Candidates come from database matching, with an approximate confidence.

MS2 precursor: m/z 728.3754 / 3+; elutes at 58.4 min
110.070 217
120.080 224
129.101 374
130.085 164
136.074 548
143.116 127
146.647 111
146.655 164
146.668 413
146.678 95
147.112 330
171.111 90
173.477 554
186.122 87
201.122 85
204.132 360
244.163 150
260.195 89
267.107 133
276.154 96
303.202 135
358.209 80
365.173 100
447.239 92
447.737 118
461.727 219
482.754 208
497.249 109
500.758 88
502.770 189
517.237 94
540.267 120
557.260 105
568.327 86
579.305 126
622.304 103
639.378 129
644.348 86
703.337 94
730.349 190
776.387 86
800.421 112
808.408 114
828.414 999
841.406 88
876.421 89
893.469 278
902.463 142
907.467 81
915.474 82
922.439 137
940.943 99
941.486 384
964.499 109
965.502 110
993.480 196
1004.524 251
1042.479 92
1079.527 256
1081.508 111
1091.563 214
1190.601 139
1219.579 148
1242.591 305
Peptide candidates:
  TSRPDTAVIYDAGEKFEVGK - highly likely, 90%
Modifications: none | Formula: C96H151N25O33 | Monoisotopic mass: 2182.0906 Da | Error: +6.3 ppm | Share of listed intensity explained: 55% | Observed mass: 2182.104 Da
Ion assignments:
* 120.080 = imm F
* 129.101 = y1-H2O
* 130.085 = y1-NH3
* 136.074 = imm Y
* 143.116 = int AV-CO
* 147.112 = y1
* 171.111 = int AV
* 186.122 = y2-H2O
* 204.132 = y2
* 303.202 = y3
* 365.173 = b7^2
* 447.239 = y8^2
* 482.754 = y9^2
* 540.267 = y10^2
* 557.260 = b5
* 579.305 = y5
* 730.349 = b14-NH3^2
* 800.421 = a8
* 828.414 = b8
* 876.421 = b16^2
* 893.469 = y8
* 940.943 = b17^2
* 941.486 = b9
* 964.499 = y9
* 965.502 = y9 M+1
* 1079.527 = y10
* 1219.579 = b11
* 1242.591 = y11

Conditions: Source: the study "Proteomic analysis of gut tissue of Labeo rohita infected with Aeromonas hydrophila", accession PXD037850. The sample was prepared from Labeo rohita. Proteomic comparison of intestine tissue of Labeo rohita (rohu) infected with Aeromonas hydrophila versus PBS-injected controls, sampled 48 hours after challenge. Label-free discovery proteomics on four pooled samples per group, with targeted SRM validation. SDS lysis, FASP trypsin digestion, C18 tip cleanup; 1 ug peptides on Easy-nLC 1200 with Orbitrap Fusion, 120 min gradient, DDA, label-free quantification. Conditions of this sample: material: intestine tissue; treatment: vehicle (PBS injection); time: 48 hours post infection. Digestion: trypsin. How were the spectra acquired? On Orbitrap Fusion, using HCD.